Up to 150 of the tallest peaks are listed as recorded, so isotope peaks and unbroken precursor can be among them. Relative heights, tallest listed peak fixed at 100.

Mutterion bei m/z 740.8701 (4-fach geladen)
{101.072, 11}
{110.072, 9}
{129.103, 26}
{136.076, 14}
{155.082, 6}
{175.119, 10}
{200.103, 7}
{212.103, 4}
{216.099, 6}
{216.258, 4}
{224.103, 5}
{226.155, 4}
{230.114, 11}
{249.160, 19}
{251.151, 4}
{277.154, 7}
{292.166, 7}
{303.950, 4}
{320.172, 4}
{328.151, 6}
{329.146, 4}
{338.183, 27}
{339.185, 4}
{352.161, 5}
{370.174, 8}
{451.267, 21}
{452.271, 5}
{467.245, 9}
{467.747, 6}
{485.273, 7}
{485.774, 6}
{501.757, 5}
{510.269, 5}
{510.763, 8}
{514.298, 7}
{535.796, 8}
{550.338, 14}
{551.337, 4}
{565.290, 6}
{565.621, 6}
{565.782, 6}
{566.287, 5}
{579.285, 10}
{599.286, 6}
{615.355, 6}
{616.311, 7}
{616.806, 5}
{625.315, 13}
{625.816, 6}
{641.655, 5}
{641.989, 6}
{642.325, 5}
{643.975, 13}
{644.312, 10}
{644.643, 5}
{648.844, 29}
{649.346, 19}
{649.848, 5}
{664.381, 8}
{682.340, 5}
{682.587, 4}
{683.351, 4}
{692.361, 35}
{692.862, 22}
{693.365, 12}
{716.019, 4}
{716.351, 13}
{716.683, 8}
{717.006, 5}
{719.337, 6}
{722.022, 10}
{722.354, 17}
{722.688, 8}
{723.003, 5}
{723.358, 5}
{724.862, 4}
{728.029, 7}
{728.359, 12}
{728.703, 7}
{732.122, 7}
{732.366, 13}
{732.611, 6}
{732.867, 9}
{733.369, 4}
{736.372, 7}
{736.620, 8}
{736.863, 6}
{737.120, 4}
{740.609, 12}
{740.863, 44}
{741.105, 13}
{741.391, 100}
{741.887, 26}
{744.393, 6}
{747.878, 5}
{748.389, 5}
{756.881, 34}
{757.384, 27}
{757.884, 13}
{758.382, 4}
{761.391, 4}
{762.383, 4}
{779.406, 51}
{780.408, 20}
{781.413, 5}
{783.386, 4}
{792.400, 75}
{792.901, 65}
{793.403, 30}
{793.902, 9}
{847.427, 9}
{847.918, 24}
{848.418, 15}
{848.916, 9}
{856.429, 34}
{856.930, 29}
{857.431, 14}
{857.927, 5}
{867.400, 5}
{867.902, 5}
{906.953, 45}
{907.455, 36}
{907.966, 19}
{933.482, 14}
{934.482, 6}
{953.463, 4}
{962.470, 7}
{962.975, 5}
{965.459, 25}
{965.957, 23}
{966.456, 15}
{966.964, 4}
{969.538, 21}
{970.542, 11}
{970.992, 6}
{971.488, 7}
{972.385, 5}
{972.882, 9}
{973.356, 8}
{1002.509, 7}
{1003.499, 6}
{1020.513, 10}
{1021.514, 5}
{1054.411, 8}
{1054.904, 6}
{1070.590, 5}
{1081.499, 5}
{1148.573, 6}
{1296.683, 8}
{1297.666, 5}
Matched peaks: immonium Q at 101.07, immonium H at 110.07, internal PG at 155.08, y1 at 175.12, internal QA at 200.10, internal QT-H2O at 212.10, internal SQ at 216.10, internal PK at 226.16, internal QT at 230.11, internal IH at 251.15, b3-H2O at 320.17, internal PET at 328.15, internal VND at 329.15, b3 at 338.18, b3 13C at 339.19, internal PGSQ at 370.17, b4 at 451.27, b4 13C at 452.27, b9^2 at 467.25, b9^2 13C at 467.75, y8^2 at 485.27, y8^2 13C at 485.77, b10-H2O^2 at 501.76, b10^2 at 510.76, y4 at 514.30, y9^2 at 535.80, b5 at 550.34, b5 13C at 551.34, b11-H2O^2 at 565.78, b11-H2O^2 13C at 566.29, b12-H2O^2 at 616.31, b12^2 at 625.32, b12^2 13C at 625.82, y11^2 at 648.84, y11^2 13C at 649.35, y11^2 13C2 at 649.85, b6 at 664.38, internal PETPKE at 682.34, y12^2 at 692.36, y12^2 13C at 692.86, y12^2 13C2 at 693.37, b14-NH3^2 at 716.35, b14^2 at 724.86, y20^3 at 728.03, y20^3 13C at 728.36, prec-H2O^4 at 736.37, prec-NH3^4 at 736.62, y6 at 744.39, y13-H2O^2 at 747.88, y13^2 at 756.88, y13^2 13C at 757.38, y13^2 13C2 at 757.88, y13^2 13C3 at 758.38, b7-H2O at 761.39, b7-NH3 at 762.38, b7 at 779.41, b7 13C at 780.41, b7 13C2 at 781.41, y14^2 at 792.40, y14^2 13C at 792.90, y14^2 13C2 at 793.40, y14^2 13C3 at 793.90, y15-H2O^2 at 847.43, y15-NH3^2 at 847.92, y15-NH3^2 13C at 848.42, y15-NH3^2 13C2 at 848.92, y15^2 at 856.43, y15^2 13C at 856.93, y15^2 13C2 at 857.43, y15^2 13C3 at 857.93, y16^2 at 906.95, y16^2 13C at 907.46, b9 at 933.48, b9 13C at 934.48, y17-NH3^2 at 962.47, y17-NH3^2 13C at 962.98, y8 at 969.54, y8 13C at 970.54, y17^2 at 970.99, y17^2 13C at 971.49, b10-H2O at 1002.51, b10 at 1020.51, b10 13C at 1021.51, y9 at 1070.59, b11 at 1148.57, y11 at 1296.68
Candidates, best first: {"SIHIVNDPGSQTQAESPETPKETPIER": "99%"}
Elemental formula: C125H202N36O47
Calculated monoisotopic mass: 2959.4523 Da
Matched intensity: 63%
Bonds covered: 18 of 26
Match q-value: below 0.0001
Protein: Mitotic interactor and substrate of PLK1 (Misp, Q9D279)
Protein's organism: Mus musculus
Measured neutral mass: 2959.451 Da

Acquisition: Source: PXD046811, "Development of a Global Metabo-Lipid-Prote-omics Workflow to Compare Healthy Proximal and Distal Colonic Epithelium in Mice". Origin (species): Mus musculus. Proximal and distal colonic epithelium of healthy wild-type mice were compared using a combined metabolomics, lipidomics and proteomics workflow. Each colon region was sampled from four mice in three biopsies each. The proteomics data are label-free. Sample details: genotype: wild type; health: healthy. Digestion of the proteins employed trypsin. Acquisition: HCD on Q Exactive HF-X.